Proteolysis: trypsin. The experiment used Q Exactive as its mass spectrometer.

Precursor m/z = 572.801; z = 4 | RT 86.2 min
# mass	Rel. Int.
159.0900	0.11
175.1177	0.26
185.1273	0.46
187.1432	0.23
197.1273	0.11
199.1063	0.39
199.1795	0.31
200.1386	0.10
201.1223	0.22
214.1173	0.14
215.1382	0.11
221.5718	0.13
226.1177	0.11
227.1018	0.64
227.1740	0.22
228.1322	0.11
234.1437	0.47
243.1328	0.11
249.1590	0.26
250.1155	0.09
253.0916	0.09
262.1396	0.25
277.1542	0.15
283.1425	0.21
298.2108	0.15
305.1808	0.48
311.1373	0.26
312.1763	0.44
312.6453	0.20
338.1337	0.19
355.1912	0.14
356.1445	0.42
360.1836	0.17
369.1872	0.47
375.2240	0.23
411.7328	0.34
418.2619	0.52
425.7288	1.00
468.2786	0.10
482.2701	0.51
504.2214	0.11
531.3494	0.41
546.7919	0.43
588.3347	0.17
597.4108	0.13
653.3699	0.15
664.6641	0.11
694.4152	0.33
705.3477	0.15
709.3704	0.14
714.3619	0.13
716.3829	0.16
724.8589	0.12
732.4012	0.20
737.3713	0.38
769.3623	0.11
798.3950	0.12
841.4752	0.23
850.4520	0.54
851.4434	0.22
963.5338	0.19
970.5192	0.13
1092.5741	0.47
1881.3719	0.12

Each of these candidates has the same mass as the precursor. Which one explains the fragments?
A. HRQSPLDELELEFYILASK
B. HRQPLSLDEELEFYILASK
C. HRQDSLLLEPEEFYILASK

Best fit: C

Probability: 99%
Annotated peaks: 185.13 -> internal LA; 199.11 -> internal EP-28; 199.18 -> internal LL-28; 201.12 -> y4-17(2+); 215.14 -> internal LE-28; 227.10 -> internal EP; 227.17 -> internal LL; 234.14 -> y2; 243.13 -> internal LE; 249.16 -> internal YI-28; 277.15 -> internal YI; 283.14 -> internal FY-28; 298.21 -> internal ILA; 305.18 -> y3; 311.14 -> internal FY; 312.65 -> b5(2+); 338.13 -> internal EPE-18; 356.14 -> internal EPE; 360.18 -> b6-18(2+); 369.19 -> b6(2+); 418.26 -> y4; 425.73 -> b7(2+); 482.27 -> b8(2+); 531.35 -> y5; 546.79 -> b9(2+); 694.42 -> y6; 709.37 -> a6; 737.37 -> b6; 841.48 -> y7; 850.45 -> b7; 963.53 -> b8; 970.52 -> y8; 1092.57 -> b9